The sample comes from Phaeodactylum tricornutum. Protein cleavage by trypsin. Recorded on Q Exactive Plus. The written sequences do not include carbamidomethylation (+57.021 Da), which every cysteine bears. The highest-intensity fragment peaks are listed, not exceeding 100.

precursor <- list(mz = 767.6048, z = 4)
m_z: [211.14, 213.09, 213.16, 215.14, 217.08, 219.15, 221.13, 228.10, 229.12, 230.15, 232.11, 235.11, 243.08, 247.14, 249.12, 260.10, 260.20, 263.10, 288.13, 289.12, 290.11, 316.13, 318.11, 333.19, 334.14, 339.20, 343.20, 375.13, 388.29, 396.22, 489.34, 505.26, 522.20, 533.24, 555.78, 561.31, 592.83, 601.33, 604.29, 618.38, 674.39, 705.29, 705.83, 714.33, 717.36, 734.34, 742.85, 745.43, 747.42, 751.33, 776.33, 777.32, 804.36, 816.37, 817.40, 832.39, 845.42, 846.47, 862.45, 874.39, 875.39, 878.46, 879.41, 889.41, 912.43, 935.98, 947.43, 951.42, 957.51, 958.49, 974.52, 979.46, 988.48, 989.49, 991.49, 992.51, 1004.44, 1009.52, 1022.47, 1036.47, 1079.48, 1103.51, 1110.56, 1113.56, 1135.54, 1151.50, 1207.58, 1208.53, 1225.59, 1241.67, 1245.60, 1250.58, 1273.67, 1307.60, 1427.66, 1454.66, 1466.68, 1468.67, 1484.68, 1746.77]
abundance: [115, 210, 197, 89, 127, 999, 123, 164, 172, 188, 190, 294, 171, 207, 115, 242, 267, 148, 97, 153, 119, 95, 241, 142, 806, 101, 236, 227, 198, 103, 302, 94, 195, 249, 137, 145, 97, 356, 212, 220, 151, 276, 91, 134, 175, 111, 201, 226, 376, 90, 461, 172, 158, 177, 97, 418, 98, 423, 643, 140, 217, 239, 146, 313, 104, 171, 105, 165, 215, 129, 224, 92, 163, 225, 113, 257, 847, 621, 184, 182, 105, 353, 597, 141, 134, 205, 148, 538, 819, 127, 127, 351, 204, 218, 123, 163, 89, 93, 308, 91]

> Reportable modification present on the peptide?
Yes, modified as follows: oxidation on W16.

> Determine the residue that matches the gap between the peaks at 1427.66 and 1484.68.
Measured gap 57.02 versus residue mass 57.02: a match to glycine (G).

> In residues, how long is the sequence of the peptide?
It has 26 residues.

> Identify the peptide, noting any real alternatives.
GEFVGDFRNDAIDFGW(ox)DTFDEETKLK
Probability: 90%
Also possible: none

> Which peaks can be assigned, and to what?
y2 = 260.20, b3-H2O = 316.13, b3 = 334.14, int GW(ox)D = 375.13, y3 = 388.29, y4 = 489.34, y8(2+) = 505.26, int DFGW(ox) = 522.20, int DFRN = 533.24, y9(2+) = 555.78, y10-H2O(2+) = 604.29, y5 = 618.38, y11-NH3(2+) = 705.83, y11(2+) = 714.33, y12-NH3(2+) = 734.34, y12(2+) = 742.85, y6 = 747.42, y13(2+) = 816.37, y7-NH3 = 845.42, y7 = 862.45, y8-H2O = 991.49, y8 = 1009.52, b9 = 1022.47, y9 = 1110.56, y10-H2O = 1207.58, b11 = 1208.53, y10 = 1225.59, y11 = 1427.66, y12-H2O = 1466.68, y12 = 1484.68, y14 = 1746.77

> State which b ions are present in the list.
b3, b9 and b11.

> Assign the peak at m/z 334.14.
m/z 334.14 is assigned as b3, that is, the first 3 residues (GEF), charge 1+.